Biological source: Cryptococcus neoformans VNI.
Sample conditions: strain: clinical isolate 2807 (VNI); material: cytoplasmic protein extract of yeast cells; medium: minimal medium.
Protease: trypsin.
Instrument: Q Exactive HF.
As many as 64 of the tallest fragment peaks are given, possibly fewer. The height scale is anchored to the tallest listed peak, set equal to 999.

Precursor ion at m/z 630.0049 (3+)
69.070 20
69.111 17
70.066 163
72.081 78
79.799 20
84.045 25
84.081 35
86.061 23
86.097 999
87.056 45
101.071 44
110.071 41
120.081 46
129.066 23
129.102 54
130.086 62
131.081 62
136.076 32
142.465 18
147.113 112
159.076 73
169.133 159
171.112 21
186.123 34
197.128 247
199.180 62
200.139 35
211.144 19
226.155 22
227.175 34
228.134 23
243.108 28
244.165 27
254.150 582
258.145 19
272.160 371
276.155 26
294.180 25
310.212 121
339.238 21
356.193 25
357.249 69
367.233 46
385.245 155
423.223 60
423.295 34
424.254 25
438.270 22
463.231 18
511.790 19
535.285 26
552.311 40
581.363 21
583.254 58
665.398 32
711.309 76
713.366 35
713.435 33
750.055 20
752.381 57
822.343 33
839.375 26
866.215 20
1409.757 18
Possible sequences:
- GTILPVLGANIQQC(cam)FEK [99%]
PTMs: carbamidomethylation on C14; Chemical formula: C84H138N22O25S; Theoretical neutral mass: 1886.9924 Da; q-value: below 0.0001; Protein match: NAD-specific glutamate dehydrogenase (CNAG_00879, J9VU39); Protein positions: 605-621; Protein's organism: Cryptococcus neoformans; Observed mass: 1886.993 Da; Order taken from the database: G1-T2, P5-V6, L7-I11
Assignments: immonium P 70.066 | immonium V 72.081 | immonium E-H2O 84.045 | immonium K-NH3 84.081 | immonium L/I 86.097 | immonium N 87.056 | immonium Q 101.071 | immonium F 120.081 | internal GA 129.066 | y1-H2O 129.102 | y1-NH3 130.086 | a2 131.081 | y1 147.113 | b2 159.076 | internal PV-CO 169.133 | internal LG 171.112 | internal PV 197.128 | internal IL-CO 199.180 | internal NI-CO 200.139 | internal LP 211.144 | internal IL 227.175 | internal NI 228.134 | internal GAN 243.108 | a3 244.165 | b3-H2O 254.150 | y2-H2O 258.145 | b3 272.160 | y2 276.155 | internal LPV 310.212 | internal NIQ 356.193 | a4 357.249 | b4-H2O 367.233 | b4 385.245 | y3 423.223 | internal ILPV 423.295 | internal PVLGA 438.270 | internal PVLGAN 552.311 | b6 581.363 | y4 583.254 | y5 711.309 | y13++ 752.381 | y6-NH3 822.343 | y6 839.375